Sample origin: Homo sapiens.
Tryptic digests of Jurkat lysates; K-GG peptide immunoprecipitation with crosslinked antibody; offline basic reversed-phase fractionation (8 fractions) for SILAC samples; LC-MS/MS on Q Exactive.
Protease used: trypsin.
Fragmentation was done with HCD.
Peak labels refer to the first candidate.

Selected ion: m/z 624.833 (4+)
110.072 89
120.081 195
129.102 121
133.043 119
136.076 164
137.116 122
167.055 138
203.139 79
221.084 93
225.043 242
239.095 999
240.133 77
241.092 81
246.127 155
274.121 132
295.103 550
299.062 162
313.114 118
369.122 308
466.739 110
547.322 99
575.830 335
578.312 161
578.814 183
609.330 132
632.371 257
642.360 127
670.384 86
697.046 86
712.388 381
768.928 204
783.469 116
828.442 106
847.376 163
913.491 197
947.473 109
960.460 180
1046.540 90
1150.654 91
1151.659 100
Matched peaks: 670.384 (y5) | 783.469 (y6) | 547.322 (y9(2+)) | 1150.654 (y10) | 575.830 (y10(2+)) | 632.371 (y11(2+)) | 712.388 (y12(2+)) | 768.928 (y13(2+)) | 847.376 (b7) | 960.460 (b8) | 110.072 (imm. H) | 133.043 (imm. C(cam)) | 1151.659 (y10 M+1)
Top candidate: LKC[Carbamidomethyl]DIC[Carbamidomethyl]GIIC[Carbamidomethyl]IGPNVLMVHKR (90%)
Chemical formula: C107H186N32O28S4
Observed mass: 2495.303 Da